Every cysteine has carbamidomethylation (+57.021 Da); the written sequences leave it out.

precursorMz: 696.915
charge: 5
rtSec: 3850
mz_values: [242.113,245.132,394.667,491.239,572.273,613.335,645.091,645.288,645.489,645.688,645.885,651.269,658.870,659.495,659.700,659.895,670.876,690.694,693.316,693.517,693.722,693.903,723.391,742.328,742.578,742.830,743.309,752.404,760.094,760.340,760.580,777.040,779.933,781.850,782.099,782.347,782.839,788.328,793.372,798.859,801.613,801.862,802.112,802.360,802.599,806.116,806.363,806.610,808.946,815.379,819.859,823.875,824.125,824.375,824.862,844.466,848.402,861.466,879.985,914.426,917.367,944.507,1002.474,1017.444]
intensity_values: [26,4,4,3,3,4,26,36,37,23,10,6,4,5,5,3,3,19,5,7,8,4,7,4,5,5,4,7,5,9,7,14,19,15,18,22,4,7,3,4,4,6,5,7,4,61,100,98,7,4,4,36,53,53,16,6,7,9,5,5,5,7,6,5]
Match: unknown
Neutral mass: 3479.539 Da

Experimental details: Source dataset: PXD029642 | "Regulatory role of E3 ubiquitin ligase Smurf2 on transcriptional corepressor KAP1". Taxonomy: Homo sapiens. Conditions of this sample: strain: HEK293T; material: cells; genotype: FLAG-KAP1 overexpression. Enzyme: trypsin. Peptides were fragmented with HCD and the spectra were recorded on Q Exactive.